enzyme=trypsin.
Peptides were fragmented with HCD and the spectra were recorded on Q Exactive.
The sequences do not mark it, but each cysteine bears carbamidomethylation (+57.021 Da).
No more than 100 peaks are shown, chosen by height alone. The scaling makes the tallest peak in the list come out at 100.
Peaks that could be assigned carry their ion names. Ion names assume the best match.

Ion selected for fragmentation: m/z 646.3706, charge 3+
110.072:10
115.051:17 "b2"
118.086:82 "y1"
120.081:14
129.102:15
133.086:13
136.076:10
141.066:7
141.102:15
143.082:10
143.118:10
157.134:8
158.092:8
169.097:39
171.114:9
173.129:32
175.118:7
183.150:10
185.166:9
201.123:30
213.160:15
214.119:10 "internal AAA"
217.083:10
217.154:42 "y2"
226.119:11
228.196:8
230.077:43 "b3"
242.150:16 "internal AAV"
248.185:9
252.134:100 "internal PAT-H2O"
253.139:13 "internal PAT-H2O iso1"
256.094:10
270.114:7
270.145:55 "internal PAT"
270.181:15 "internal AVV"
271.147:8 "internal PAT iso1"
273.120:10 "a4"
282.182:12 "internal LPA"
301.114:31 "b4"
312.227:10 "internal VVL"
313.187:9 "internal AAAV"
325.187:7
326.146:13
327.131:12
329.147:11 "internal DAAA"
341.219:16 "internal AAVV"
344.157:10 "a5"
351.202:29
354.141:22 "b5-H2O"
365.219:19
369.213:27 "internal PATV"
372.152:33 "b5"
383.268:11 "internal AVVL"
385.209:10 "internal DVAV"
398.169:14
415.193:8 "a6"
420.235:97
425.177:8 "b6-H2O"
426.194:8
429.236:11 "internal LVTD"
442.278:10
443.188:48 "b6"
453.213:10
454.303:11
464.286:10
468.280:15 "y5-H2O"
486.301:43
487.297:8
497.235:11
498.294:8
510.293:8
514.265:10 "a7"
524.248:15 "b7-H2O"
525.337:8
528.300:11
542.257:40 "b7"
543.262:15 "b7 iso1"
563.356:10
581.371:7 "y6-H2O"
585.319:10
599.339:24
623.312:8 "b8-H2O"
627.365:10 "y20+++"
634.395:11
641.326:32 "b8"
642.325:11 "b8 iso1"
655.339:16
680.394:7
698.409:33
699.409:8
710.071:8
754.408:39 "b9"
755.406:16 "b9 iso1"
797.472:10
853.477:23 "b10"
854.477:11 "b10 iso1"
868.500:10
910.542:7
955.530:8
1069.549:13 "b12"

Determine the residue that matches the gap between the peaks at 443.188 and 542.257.
The distance between the peaks is 99.069, which fits the residue mass of valine (V), 99.068.

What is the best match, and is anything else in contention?
GGDAAAVVLVTDVAVLPATVV - 0.99